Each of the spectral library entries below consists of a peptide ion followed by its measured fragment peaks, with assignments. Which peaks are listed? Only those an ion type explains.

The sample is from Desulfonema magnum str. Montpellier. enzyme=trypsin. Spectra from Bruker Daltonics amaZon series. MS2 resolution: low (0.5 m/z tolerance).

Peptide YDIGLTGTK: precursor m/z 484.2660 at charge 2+
804.57 7 y8; 689.48 100 y7; 635.41 10 a6; 576.34 86 y6; 562.28 21 b5; 519.30 15 y5; 449.27 8 b4; 406.19 26 y4; 392.14 27 b3; 345.20 6 y7++;
305.21 9 y3; 278.98 51 b2
Estimated probability: 0.99

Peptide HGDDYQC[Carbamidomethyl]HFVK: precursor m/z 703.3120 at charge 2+
1268.64 62 y10; 1211.56 7 y9; 1160.24 43 b9; 1097.61 7 y8 iso1; 1096.55 9 y8; 1013.58 17 b8; 981.48 7 y7; 716.28 8 b6; 694.31 81 prec-H2O++; 630.26 100 b10++;
606.50 7 y9++; 588.05 8 b5; 425.25 35 b4; 310.08 17 b3; 195.00 14 b2
Estimated probability: 0.99

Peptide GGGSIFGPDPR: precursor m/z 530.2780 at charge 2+
788.36 77 b9; 688.40 36 y6; 576.30 4 b7; 558.41 6 b7-H2O; 541.34 31 y5; 524.36 8 y5-NH3; 521.22 12 prec-H2O++; 519.44 22 b6; 501.28 15 b6-H2O; 484.31 13 y4;
473.31 7 y9++; 372.23 13 b5; 354.17 12 b5-H2O; 272.15 100 y2
Estimated probability: 0.99

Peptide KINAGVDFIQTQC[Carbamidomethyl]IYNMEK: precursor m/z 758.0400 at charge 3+
1996.96 62 b17; 1063.99 69 b18++; 1054.61 41 b18-H2O++; 958.54 43 b9; 933.47 61 b16++; 876.50 67 b15++; 867.76 30 b15-H2O++ or b15-NH3++; 797.36 37 y6; 738.57 27 b13++; 684.23 43 y5;
658.80 100 b12++; 585.33 28 b11-H2O++ or y9-NH3++; 521.31 64 y4
Estimated probability: 0.99

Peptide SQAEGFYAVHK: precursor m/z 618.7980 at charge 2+
1090.72 12 b10; 1021.60 57 y9; 953.49 24 b9; 950.64 12 y8; 821.45 79 y7; 764.44 45 y6; 599.23 11 y5-H2O; 511.17 100 y9++; 473.41 11 b5; 454.34 18 y4;
309.41 18 y5++; 287.08 33 b3; 284.12 11 y2; 266.02 10 y2-H2O; 215.93 51 b2; 197.95 25 b2-H2O; 147.00 17 y1
Estimated probability: 0.99